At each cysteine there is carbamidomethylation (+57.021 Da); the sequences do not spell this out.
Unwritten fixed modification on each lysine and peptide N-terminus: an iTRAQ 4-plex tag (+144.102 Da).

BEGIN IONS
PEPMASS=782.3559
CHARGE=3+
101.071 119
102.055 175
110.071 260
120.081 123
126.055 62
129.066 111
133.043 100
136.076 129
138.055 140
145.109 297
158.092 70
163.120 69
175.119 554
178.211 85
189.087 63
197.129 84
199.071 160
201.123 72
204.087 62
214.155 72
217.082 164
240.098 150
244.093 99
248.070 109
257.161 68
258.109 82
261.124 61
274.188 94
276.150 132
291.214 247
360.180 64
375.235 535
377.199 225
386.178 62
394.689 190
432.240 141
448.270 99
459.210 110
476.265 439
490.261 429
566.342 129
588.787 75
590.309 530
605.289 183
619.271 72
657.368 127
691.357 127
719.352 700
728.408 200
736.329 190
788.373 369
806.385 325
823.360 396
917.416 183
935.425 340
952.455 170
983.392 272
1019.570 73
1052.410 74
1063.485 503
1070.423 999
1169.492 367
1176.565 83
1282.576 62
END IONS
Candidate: MTVNESEQLVSCSMDDTVR, 99%
PTMs: only the fixed ones; Chemical formula: C90[13C]3H157N26[15N]O37S3; Theoretical neutral mass: 2344.0467 Da; Error: -0.3 ppm; Intensity explained: 77%; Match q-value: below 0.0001; Protein match: WD repeat-containing protein 1 (Wdr1, O88342); Species: Mus musculus; Measured neutral mass: 2344.046 Da
Assigned peaks: 101.071 = immonium Q | 102.055 = immonium E | 133.043 = immonium C(cam) | 145.109 = tag ion | 158.092 = y1-NH3 | 175.119 = y1 | 189.087 = internal ES-CO | 199.071 = internal ES-H2O | 201.123 = internal TV | 217.082 = internal ES | 240.098 = internal EQ-H2O | 244.093 = internal NE | 248.070 = internal SC | 257.161 = y2-NH3 | 258.109 = internal EQ | 274.188 = y2 | 276.150 = b1 | 375.235 = y3 | 377.199 = b2 | 448.270 = a3 | 476.265 = b3 | 490.261 = y4 | 590.309 = b4 | 605.289 = y5 | 691.357 = a5 | 719.352 = b5 | 736.329 = y6 | 788.373 = b6-H2O | 806.385 = b6 | 823.360 = y7 | 917.416 = b7-H2O | 935.425 = b7 | 983.392 = y8 | 1052.410 = y9-H2O | 1063.485 = b8 | 1070.423 = y9 | 1169.492 = y10 | 1176.565 = b9 | 1282.576 = y11

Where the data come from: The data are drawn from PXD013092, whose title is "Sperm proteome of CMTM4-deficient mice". This one is from Mus musculus. Conditions of this sample: material: sperm; itraq mix: Cmtm4 knockout and wild type. Protease: trypsin. MS/MS acquired on Q Exactive.